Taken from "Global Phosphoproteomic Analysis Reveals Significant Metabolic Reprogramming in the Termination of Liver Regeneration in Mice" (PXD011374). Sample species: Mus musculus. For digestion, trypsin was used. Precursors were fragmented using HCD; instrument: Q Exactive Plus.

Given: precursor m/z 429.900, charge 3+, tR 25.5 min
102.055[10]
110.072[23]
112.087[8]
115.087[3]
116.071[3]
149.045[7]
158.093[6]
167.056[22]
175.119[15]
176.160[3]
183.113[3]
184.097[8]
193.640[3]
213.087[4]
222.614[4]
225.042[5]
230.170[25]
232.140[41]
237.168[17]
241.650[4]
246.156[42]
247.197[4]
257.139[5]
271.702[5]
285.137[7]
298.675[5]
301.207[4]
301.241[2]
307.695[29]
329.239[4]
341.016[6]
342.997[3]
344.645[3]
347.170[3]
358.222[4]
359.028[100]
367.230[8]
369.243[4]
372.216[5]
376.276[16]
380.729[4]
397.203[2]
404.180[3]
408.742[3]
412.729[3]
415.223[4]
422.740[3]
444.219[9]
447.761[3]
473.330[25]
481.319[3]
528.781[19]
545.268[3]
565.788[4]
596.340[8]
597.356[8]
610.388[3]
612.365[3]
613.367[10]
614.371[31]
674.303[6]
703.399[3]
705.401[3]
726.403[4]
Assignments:
175.119,y1
232.140,y2
347.170,y3
444.219,y4
222.614,y4^2+
545.268,y5
674.303,y6
193.640,b1^2+
307.695,b3^2+
372.216,b4^2+
422.740,b5^2+
528.781,b7^2+
158.093,y1-NH3
597.356,b3-NH3
726.403,b4-NH3
102.055,imm E
112.087,imm R-NH3
230.170,cleaved tag
Proposed sequence: (tmt)-RLDETPDGR, 99%
PTMs: a TMT 6/10/11-plex tag on the N-terminus
Protein's organism: Mus musculus
Precursor neutral mass: 1286.678 Da
Order taken from the database: L2-D3